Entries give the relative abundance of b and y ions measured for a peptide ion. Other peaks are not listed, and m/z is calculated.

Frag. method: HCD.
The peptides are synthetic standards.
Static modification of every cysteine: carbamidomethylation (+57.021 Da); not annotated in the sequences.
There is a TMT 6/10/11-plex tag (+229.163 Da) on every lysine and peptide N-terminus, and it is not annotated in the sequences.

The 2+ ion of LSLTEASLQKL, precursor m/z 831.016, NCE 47
1318.778 = 1 y10
1172.672 = 2 b9
1044.614 = 1 b8
1017.614 = 2 y7
931.530 = 15 b7
888.572 = 4 y6
844.498 = 17 b6
817.534 = 7 y5
773.461 = 36 b5
730.502 = 7 y4
644.418 = 24 b4
617.418 = 18 y3
543.370 = 35 b3
489.360 = 28 y2
430.286 = 100 b2
343.254 = 93 b1

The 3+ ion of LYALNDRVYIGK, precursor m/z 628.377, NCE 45
1540.869 = 1 y11
1377.805 = 1 y10
1306.768 = 2 y9
1193.684 = 2 y8
964.614 = 2 y6
919.509 = 32 b6
808.513 = 28 y5
804.482 = 15 b5
770.938 = 9 y11++
709.445 = 46 y4
690.439 = 38 b4
669.374 = 3 b9++
653.888 = 2 y9++
597.346 = 2 y8++
587.843 = 2 b8++
577.355 = 93 b3
546.381 = 49 y3
540.324 = 1 y7++
538.309 = 13 b7++
506.318 = 72 b2
482.811 = 21 y6++
433.297 = 100 y2
376.276 = 23 y1
343.254 = 69 b1

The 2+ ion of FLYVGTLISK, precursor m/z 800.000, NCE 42
1222.761 = 2 y9
1136.692 = 2 b8
1109.677 = 5 y8
1023.608 = 5 b7
946.613 = 8 y7
910.524 = 12 b6
847.545 = 19 y6
809.476 = 11 b5
790.524 = 6 y5
752.454 = 16 b4
689.476 = 9 y4
653.386 = 52 b3
576.392 = 20 y3
490.323 = 75 b2
463.308 = 48 y2
377.239 = 100 b1
376.276 = 26 y1

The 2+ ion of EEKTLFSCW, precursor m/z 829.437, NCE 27
1299.661 = 16 y8
1293.745 = 14 b7
1206.714 = 21 b6
1170.618 = 12 y7
1059.645 = 16 b5
946.561 = 8 b4
845.513 = 7 b3
727.392 = 100 b8++
647.376 = 35 b7++
603.860 = 60 b6++
599.228 = 3 y4
530.326 = 37 b5++
488.255 = 11 b2
473.784 = 9 b4++
452.160 = 6 y3
365.128 = 15 y2
359.213 = 8 b1

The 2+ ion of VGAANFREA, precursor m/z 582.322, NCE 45
835.406 = 40 y8
789.446 = 21 b6
778.384 = 6 y7
707.347 = 11 y6
642.377 = 100 b5
636.310 = 8 y5
537.798 = 2 b8++
528.334 = 81 b4
522.267 = 13 y4
473.277 = 14 b7++
457.297 = 94 b3
386.260 = 34 b2
375.199 = 13 y3
329.239 = 36 b1
219.098 = 3 y2